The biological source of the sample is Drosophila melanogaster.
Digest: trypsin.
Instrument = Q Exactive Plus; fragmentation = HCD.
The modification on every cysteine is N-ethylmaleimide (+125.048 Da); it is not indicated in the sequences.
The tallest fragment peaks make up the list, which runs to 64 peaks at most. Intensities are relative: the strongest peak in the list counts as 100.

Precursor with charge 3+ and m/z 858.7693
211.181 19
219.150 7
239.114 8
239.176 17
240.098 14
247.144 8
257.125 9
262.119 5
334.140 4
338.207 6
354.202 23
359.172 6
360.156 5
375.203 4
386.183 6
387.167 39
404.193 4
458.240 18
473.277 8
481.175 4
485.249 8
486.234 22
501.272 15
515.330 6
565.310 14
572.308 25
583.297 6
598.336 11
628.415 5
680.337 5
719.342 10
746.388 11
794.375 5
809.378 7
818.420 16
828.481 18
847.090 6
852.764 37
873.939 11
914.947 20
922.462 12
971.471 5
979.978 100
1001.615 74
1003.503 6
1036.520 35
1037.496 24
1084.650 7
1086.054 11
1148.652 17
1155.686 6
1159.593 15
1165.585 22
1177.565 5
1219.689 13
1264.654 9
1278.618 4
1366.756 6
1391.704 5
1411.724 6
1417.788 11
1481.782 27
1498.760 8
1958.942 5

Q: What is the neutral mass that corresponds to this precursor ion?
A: The calculation (m/z − 1.00728) × 3 returns 2573.286 Da.

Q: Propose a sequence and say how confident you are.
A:
1) QQFVIPDFTSFVKDIEDIYNR: 99%

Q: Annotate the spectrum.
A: 565.310 is y4, 680.337 is y5, 809.378 is y6, 922.462 is y7, 1037.496 is y8, 1165.585 is y9, 583.297 is y9^2+, 1264.654 is y10, 1411.724 is y11, 1498.760 is y12, 873.939 is y14^2+, 1958.942 is y16, 979.978 is y16^2+, 1036.520 is y17^2+, 1086.054 is y18^2+, 1159.593 is y19^2+, 257.125 is b2, 404.193 is b3, 971.471 is y16-NH3^2+, 239.114 is b2-H2O, 240.098 is b2-NH3, 386.183 is b3-H2O, 387.167 is b3-NH3, 485.249 is b4-H2O, 486.234 is b4-NH3, 598.336 is b5-H2O, 1391.704 is b12-H2O, 852.764 is parent-H2O^3+, 219.150 is internal FV-CO, 247.144 is internal FV, 360.156 is internal PDF, 375.203 is internal QFV

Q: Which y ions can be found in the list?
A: y4, y5, y6, y7, y8, y9, y10, y11, y12, y14, y16, y17, y18 and y19.

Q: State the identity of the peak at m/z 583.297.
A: Peak at m/z 583.297, assigned y9^2+: the last 9 residues (KDIEDIYNR), charge 2+.

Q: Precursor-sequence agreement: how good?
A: theoretical_mz=858.7673; error=+2.3 ppm.